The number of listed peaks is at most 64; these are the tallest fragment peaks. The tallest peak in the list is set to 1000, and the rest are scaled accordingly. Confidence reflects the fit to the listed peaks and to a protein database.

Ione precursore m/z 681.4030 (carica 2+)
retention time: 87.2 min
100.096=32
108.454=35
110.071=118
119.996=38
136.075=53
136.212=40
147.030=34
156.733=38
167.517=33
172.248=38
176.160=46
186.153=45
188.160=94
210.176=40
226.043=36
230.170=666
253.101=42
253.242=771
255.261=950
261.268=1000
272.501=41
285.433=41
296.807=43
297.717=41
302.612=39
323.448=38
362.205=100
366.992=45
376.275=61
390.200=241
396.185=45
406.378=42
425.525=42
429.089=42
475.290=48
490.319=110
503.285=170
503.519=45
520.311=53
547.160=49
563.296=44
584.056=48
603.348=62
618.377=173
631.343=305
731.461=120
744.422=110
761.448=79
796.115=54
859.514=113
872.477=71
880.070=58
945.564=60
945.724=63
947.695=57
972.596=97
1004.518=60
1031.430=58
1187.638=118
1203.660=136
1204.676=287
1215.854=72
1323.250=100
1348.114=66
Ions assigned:
376.275	y1 +K[TMT6plex]
490.319	y2 +N
618.377	y3 +Q
731.461	y4 +L
859.514	y5 +Q
972.596	y6 +L
390.200	b1 +[TMT6plex]-C[Carbamidomethyl]
503.285	b2 +L
631.343	b3 +Q
744.422	b4 +L
872.477	b5 +Q
362.205	a1
475.290	a2
603.348	a3
230.170	cleaved tag
Putative peptide: [TMT6plex]-C[Carbamidomethyl]LQLQNK[TMT6plex] (confident, 99%)
Modifications: a TMT 6/10/11-plex tag on the N-terminus, carbamidomethylation on C1 and a TMT 6/10/11-plex tag on K7
Chemical formula: C53[13C]8H106N14[15N]2O16S
Theoretical neutral mass: 1360.7903 Da
Intensity explained: 31%
Cleavages seen: 6 of 6
Species: Mytilus galloprovincialis
Measured neutral mass: 1360.791 Da

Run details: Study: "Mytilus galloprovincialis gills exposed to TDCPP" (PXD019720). Sample origin: Mytilus galloprovincialis. The sample: run type: fraction series; material: gills; mixed conditions: control, solvent control (acetone) and TDCPP 10 µg/L at 7 and 28 days; extract: high pH reversed-phase peptide fraction; fraction: fraction 6. Protease used: trypsin. These spectra were measured on LTQ Orbitrap Elite.